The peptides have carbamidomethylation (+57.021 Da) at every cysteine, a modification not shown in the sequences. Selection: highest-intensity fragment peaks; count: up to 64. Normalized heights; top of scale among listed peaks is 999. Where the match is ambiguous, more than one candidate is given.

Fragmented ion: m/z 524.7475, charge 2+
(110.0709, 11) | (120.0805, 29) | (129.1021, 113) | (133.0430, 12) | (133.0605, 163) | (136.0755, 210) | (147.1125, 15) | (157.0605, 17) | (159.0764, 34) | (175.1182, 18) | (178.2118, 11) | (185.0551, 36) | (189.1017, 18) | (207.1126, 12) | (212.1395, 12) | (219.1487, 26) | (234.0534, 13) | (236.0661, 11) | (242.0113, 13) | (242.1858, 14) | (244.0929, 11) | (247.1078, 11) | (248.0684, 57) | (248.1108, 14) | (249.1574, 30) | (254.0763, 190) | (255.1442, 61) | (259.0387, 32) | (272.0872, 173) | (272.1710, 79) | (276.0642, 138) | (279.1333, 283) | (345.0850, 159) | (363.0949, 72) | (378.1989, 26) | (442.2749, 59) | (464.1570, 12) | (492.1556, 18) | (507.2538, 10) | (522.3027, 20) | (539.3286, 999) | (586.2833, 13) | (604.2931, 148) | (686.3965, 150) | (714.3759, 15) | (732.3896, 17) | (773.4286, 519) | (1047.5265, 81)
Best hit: DCSFPGLPR
Chance of being right: 99%
Mods: only the fixed ones
Formula: C45H69N13O14S
Monoisotopic mass: 1047.4808 Da
Precursor mass error: -0.3 ppm
Cleavages seen: 6 of 8
Measured neutral mass: 1047.480 Da
Residues whose order the peaks leave open: D1-C2, G6-L7
Ion assignments: 539.3286 y5+, 773.4286 y7+, 345.0850 b3-H2O+, 686.3965 y6+, 276.0642 b2+, 272.1710 y2+, 363.0949 b3+, 255.1442 y2-NH3+, 442.2749 y4+, 248.0684 a2+, 120.0805 Imm-F, 522.3027 y5-NH3+, 492.1556 b4-H2O+, 175.1182 y1+, 133.0430 Imm-C(cam)

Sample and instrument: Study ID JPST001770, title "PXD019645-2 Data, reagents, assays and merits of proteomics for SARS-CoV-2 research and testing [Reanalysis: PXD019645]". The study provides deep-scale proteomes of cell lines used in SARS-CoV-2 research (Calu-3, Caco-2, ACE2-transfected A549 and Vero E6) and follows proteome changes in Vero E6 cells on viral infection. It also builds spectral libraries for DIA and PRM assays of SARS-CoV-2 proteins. Peptides were produced with trypsin as the protease. Acquired on Orbitrap Fusion Lumos.